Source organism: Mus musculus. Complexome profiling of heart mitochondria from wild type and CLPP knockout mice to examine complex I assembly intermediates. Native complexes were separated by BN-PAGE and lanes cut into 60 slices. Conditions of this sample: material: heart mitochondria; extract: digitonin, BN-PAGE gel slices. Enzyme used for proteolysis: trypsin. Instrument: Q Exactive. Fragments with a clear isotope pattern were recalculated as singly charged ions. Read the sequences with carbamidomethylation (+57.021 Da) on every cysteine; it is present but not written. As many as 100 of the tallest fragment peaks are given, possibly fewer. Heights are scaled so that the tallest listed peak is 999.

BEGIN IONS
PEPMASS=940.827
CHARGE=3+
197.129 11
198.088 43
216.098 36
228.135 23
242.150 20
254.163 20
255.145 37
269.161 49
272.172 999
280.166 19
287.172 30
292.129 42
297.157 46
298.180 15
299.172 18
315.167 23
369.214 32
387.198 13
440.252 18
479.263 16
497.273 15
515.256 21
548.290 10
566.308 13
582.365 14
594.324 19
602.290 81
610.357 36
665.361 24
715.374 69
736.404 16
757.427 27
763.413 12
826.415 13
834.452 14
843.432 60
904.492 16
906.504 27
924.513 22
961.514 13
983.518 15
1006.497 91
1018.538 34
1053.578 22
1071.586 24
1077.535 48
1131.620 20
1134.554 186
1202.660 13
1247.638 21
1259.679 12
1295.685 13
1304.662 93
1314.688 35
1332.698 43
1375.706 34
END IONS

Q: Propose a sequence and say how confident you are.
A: AGSVPSLAAGLFFGGLAGLGAYQLSQDPR (99%)

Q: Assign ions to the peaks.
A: internal VP 197.129, b3-H2O 198.088, b3 216.098, internal GGL 228.135, internal QL 242.150, y2-H2O 254.163, y2-NH3 255.145, y2 272.172, a4 287.172, internal YQ 292.129, b4-H2O 297.157, internal GGLA 299.172, b4 315.167, internal PSLA 369.214, y3 387.198, internal PSLAA 440.252, internal PSLAAG 497.273, y4 515.256, b7-H2O 594.324, y5 602.290, b8-H2O 665.361, y6 715.374, b9-H2O 736.404, y7 843.432, b11-H2O 906.504, b11 924.513, y8 1006.497, b12-H2O 1053.578, b12 1071.586, y9 1077.535, y10 1134.554, y11 1247.638, y12 1304.662, b15-H2O 1314.688, b15 1332.698, y13 1375.706

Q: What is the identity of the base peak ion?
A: Identity of m/z 272.172: y2 - the last 2 residues (PR), charge 1+.

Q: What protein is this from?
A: Transmembrane protein 14C (Tmem14c, Q9CQN6), residues 33 to 61.

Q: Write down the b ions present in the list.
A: b3, b4, b11, b12 and b15.